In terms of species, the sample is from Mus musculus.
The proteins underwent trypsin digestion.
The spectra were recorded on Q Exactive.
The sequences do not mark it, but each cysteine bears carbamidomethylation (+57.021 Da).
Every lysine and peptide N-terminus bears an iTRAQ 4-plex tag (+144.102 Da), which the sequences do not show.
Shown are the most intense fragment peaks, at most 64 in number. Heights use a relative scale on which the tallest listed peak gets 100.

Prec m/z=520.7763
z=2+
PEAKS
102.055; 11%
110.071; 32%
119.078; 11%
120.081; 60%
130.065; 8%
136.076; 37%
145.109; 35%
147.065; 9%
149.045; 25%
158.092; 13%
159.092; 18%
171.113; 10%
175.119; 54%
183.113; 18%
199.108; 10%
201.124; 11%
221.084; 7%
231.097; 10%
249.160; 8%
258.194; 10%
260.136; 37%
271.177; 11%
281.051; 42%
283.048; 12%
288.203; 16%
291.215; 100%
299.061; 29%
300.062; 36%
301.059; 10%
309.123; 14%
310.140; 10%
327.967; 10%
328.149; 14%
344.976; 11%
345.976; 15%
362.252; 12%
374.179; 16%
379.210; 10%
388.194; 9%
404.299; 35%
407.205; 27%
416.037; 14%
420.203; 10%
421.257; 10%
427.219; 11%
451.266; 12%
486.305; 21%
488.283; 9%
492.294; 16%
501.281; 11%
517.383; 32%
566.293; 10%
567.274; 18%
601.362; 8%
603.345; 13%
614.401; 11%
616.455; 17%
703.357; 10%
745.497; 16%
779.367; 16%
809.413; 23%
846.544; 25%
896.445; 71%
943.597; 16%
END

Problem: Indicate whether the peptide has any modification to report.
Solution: No modification to report.

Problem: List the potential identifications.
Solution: SGMFWLR (0.98)

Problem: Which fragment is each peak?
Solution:
| m/z | ion |
|---|---|
| 120.08 | immonium F |
| 175.12 | y1 |
| 145.11 | cleaved tag |
| 809.41 | y6 |
| 159.09 | immonium W |
| 567.27 | b4 |
| 288.20 | y2 |
| 603.35 | y4-H2O |
| 158.09 | y1-NH3 |
| 271.18 | y2-NH3 |
| 420.20 | b3 |

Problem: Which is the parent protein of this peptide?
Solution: Cytochrome b-c1 complex subunit 1, mitochondrial (Uqcrc1, Q9CZ13), residues 473 to 479.